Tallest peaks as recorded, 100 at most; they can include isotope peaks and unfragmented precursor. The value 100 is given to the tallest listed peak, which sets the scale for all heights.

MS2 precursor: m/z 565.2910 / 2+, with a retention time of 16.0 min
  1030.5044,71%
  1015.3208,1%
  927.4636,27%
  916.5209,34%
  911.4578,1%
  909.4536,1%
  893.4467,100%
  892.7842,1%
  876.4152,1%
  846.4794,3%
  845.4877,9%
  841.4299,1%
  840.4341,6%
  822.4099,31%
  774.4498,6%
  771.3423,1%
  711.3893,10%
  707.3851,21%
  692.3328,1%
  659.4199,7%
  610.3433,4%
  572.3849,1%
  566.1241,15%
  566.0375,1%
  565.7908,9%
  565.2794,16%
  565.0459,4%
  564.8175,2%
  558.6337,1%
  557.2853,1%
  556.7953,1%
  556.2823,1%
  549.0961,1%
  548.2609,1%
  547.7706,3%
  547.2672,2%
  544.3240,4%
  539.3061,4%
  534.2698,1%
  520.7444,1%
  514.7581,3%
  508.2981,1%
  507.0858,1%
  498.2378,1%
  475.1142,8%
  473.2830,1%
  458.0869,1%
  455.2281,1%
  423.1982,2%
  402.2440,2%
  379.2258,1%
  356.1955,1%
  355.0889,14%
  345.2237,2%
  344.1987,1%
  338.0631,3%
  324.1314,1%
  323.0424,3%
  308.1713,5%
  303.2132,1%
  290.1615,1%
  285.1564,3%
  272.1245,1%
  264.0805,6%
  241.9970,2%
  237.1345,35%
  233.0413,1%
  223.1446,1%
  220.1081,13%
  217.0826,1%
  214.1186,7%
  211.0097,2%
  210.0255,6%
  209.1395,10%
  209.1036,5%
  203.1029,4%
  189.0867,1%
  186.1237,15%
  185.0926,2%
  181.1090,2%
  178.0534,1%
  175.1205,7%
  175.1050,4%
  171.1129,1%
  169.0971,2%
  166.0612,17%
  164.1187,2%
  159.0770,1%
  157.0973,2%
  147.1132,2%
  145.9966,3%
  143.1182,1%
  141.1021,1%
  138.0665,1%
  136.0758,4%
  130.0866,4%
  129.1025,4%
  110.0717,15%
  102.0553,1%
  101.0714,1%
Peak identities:
893.4467 → y8
1030.5044 → y9
237.1345 → b2
822.4099 → y7
707.3851 → y6
110.0717 → immonium H
209.1395 → a2
175.1205 → y1
308.1713 → b3
209.1036 → int. HA
544.3240 → y5
136.0758 → immonium Y
345.2237 → y3
181.1090 → int. HA-CO
423.1982 → b4
556.2823 → parent-H2O++
876.4152 → y8-NH3
473.2830 → y4
324.1314 → int. HAD
171.1129 → int. GI
101.0714 → immonium Q
143.1182 → int. GI-CO
290.1615 → b3-H2O
Assignment: VHADYAQGIR (confidence 0.99)
Calculated mass: 1128.5676 Da
Error: -0.1 ppm
Cleavages seen: 8 of 9
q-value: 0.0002
Observed mass: 1128.567 Da
Residues whose order the peaks leave open: G8-I9

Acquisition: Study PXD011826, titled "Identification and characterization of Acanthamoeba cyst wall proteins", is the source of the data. Sample: Acanthamoeba castellanii str. Neff. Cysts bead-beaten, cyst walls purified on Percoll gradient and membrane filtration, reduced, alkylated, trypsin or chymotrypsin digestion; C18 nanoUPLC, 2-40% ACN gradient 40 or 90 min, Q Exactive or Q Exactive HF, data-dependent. Recorded for this sample: strain: Neff; material: purified mature cyst walls. Digest: trypsin.